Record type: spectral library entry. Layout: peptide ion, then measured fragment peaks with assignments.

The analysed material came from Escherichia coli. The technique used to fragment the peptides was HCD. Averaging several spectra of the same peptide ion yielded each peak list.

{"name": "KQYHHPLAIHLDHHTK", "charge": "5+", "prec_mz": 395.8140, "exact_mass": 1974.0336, "ms2": [[136.076, 604, "imm(Y)"], [147.113, 465, "y1+"], [156.077, 100], [157.133, 129], [166.061, 107], [175.119, 308], [183.149, 374], [193.113, 137, "y3++"], [195.087, 151], [209.121, 74], [211.143, 165], [223.155, 138], [230.150, 149, "y2-H2O+"], [234.123, 88], [235.119, 104], [239.113, 180], [240.134, 90, "b2-NH3+"], [247.108, 172], [247.130, 141], [248.160, 148, "y2+"], [249.159, 524], [257.076, 109], [257.161, 89, "b2+"], [258.098, 189], [258.132, 354], [261.116, 100], [274.118, 103], [275.125, 329], [282.180, 241, "internal PLA"], [289.162, 143], [301.129, 130], [303.226, 275], [314.135, 107], [322.187, 130, "internal AIH"], [349.198, 83], [365.698, 119], [367.208, 104, "y3-H2O+"], [367.270, 87], [385.219, 95, "y3+"], [386.701, 98], [411.178, 196], [412.159, 221], [415.701, 99], [429.187, 92, "internal QYH"], [435.223, 65, "y7-H2O++"], [444.228, 146, "y7++"], [455.698, 88], [459.730, 107], [475.240, 87], [515.256, 1000], [521.224, 174], [522.279, 98, "y4+"], [527.283, 91, "y9-H2O++"], [532.252, 99], [540.255, 119, "b4-NH3+"], [548.237, 86], [549.221, 149], [550.298, 96], [557.284, 140, "b4+"], [592.828, 134, "y10++"], [637.304, 101, "y5+"], [720.609, 93], [732.377, 103, "y6-H2O+"], [760.437, 90]]}
Reliability: 0.99